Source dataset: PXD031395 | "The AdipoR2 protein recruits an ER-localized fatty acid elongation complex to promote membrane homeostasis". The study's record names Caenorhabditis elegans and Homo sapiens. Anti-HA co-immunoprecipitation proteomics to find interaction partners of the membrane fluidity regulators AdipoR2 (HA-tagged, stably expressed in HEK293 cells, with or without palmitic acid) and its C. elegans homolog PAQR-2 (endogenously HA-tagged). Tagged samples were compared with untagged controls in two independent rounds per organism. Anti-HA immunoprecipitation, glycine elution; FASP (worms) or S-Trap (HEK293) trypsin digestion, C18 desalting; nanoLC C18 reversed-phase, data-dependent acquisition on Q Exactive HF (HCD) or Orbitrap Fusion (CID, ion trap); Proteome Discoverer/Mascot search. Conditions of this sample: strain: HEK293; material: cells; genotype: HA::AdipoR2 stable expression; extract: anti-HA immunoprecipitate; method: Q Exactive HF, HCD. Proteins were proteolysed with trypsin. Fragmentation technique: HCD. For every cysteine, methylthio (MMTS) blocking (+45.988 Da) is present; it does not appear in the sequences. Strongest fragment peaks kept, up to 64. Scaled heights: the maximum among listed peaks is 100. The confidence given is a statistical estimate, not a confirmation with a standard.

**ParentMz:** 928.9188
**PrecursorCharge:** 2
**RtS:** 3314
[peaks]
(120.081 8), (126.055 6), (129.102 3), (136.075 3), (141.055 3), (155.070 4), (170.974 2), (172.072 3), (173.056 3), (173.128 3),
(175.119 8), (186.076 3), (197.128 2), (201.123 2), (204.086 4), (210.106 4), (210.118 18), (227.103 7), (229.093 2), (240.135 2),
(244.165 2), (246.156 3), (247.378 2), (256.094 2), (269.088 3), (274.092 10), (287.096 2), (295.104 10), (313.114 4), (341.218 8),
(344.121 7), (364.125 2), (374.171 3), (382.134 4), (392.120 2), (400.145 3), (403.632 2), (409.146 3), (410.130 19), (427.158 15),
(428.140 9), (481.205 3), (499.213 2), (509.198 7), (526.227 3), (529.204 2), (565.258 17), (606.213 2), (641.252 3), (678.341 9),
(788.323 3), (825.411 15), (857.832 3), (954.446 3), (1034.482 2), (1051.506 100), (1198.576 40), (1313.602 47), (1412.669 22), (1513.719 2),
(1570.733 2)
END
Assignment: DGNGTVDFPEFLGMMAR
Chance of being right: 99%
Runners-up: nothing close
Mods: none; Molecular formula: C80H121N21O26S2; Monoisotopic mass: 1855.8233 Da; Precursor mass error: -0.1 ppm; Backbone bonds with an ion: 13 of 16; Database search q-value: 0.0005; From protein: Calmodulin-like protein 3 (CALML3, P27482); Protein's organism: Homo sapiens; Order not shown by the fragments: D1-G2, G13-M15
Peak annotations:
- 120.08: imm F
- 172.07: int(GN)
- 173.06: b2+
- 173.13: int(TV-CO)
- 175.12: y1+
- 201.12: int(TV)
- 227.10: int(PE)
- 229.09: int(GNG)
- 246.16: y2+
- 269.09: b3-H2O+
- 287.10: b3+
- 344.12: b4+
- 374.17: int(FPE)
- 427.16: b5-H2O+
- 428.14: b5-NH3+
- 526.23: b6-H2O+
- 565.26: y5+
- 641.25: b7-H2O+
- 678.34: y6+
- 788.32: b8-H2O+
- 825.41: y7+
- 954.45: y8+
- 1034.48: y9-NH3+
- 1051.51: y9+
- 1198.58: y10+
- 1313.60: y11+
- 1412.67: y12+
- 1513.72: y13+
- 1570.73: y14+